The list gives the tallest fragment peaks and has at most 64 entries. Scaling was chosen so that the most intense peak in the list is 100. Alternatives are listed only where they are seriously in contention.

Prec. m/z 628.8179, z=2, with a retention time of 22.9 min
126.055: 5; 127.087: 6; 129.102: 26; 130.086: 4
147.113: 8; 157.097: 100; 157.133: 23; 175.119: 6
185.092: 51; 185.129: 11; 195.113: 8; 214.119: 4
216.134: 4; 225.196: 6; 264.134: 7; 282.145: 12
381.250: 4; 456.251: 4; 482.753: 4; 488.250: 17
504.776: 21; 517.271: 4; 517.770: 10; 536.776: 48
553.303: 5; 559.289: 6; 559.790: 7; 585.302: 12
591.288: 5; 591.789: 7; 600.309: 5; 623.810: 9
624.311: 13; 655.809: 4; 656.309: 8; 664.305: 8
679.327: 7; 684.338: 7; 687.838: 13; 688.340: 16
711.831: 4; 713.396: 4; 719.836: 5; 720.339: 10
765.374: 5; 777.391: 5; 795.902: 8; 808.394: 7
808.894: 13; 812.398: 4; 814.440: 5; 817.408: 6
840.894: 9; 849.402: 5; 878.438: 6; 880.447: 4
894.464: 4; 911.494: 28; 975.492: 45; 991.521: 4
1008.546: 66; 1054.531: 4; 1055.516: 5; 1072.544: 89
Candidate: SPPPTIM[+15.9949]QQNK (99%)
Modified residues: oxidation on M7 | Molecular formula: C53H89N15O18S | Matched intensity: 70% | Backbone bonds with an ion: 8 of 10 | Protein match: Tensin-1 (TNS1, Q9HBL0) | Location: 1609-1619 | Measured neutral mass: 1255.621 Da | Stretches of unproven order: Q8-N10
Peak assignments:
126.055: 5 = unassigned; 127.087: 6 = unassigned; 129.102: 26 = y1-18; 130.086: 4 = y1-17
147.113: 8 = y1; 157.097: 100 = a2; 157.133: 23 = unassigned; 175.119: 6 = unassigned
185.092: 51 = b2; 185.129: 11 = unassigned; 195.113: 8 = PP internal; 214.119: 4 = unassigned
216.134: 4 = unassigned; 225.196: 6 = unassigned; 264.134: 7 = b3-18; 282.145: 12 = b3
381.250: 4 = unassigned; 456.251: 4 = y8-64^2; 482.753: 4 = unassigned; 488.250: 17 = y8^2
504.776: 21 = y9-64^2; 517.271: 4 = y4; 517.770: 10 = unassigned; 536.776: 48 = y9^2
553.303: 5 = y10-64^2; 559.289: 6 = unassigned; 559.790: 7 = unassigned; 585.302: 12 = y10^2
591.288: 5 = unassigned; 591.789: 7 = unassigned; 600.309: 5 = y5-64; 623.810: 9 = unassigned
624.311: 13 = unassigned; 655.809: 4 = unassigned; 656.309: 8 = unassigned; 664.305: 8 = y5
679.327: 7 = unassigned; 684.338: 7 = PPTIM[+15.9949]Q internal; 687.838: 13 = unassigned; 688.340: 16 = unassigned
711.831: 4 = unassigned; 713.396: 4 = y6-64; 719.836: 5 = unassigned; 720.339: 10 = unassigned
765.374: 5 = unassigned; 777.391: 5 = y6; 795.902: 8 = unassigned; 808.394: 7 = unassigned
808.894: 13 = unassigned; 812.398: 4 = unassigned; 814.440: 5 = y7-64; 817.408: 6 = unassigned
840.894: 9 = unassigned; 849.402: 5 = unassigned; 878.438: 6 = y7; 880.447: 4 = unassigned
894.464: 4 = unassigned; 911.494: 28 = y8-64; 975.492: 45 = y8; 991.521: 4 = unassigned
1008.546: 66 = y9-64; 1054.531: 4 = y9-18; 1055.516: 5 = y9-17; 1072.544: 89 = y9

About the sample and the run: Sample source (organism): Homo sapiens. Experimental condition: clinical group: histologically normal; time: fetal; material: gut; extract: basic reversed-phase peptide fractionation; method: basic reversed-phase fractionation, LTQ Orbitrap Elite; fraction: 15. Fragmentation technique: HCD.